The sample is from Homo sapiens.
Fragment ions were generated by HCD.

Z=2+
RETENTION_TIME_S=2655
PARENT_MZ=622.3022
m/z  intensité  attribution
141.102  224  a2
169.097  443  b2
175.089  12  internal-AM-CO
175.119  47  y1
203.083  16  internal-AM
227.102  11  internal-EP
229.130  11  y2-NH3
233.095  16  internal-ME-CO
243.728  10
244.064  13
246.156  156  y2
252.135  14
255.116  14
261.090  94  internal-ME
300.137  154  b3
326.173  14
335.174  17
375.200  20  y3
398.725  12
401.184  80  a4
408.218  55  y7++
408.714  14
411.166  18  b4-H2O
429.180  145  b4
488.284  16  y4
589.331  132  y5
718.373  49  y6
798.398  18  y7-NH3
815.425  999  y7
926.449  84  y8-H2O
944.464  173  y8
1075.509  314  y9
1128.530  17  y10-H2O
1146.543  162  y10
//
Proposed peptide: PAMEPETLEAR [99%]
Modifications: none; Molecular formula: C52H86N14O19S; Intensity explained: 97%; From protein: ADP-ribosylation factor-binding protein GGA1 (GGA1, Q9UJY5); Protein positions: 3-13; Neutral mass: 1242.590 Da